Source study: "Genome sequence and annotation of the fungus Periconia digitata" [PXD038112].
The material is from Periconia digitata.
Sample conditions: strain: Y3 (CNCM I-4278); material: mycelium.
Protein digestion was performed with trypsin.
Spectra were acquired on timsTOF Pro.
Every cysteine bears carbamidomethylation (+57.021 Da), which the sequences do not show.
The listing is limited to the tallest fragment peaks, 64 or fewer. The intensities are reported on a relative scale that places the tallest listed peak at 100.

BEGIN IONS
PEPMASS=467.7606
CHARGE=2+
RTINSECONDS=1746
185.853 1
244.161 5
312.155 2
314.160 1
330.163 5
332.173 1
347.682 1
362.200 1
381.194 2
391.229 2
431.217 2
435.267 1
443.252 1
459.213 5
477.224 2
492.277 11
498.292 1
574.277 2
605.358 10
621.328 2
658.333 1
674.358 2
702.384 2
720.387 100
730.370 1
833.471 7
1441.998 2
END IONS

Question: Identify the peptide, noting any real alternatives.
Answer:
1. TIDITFPK, 0.99

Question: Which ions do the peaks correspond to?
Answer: y2 (244.161); b3-18 (312.155); b3 (330.163); y3 (391.229); b4 (443.252); y4 (492.277); y5 (605.358); y6-18 (702.384); y6 (720.387); y7 (833.471)

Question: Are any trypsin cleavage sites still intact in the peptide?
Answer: Count: 0.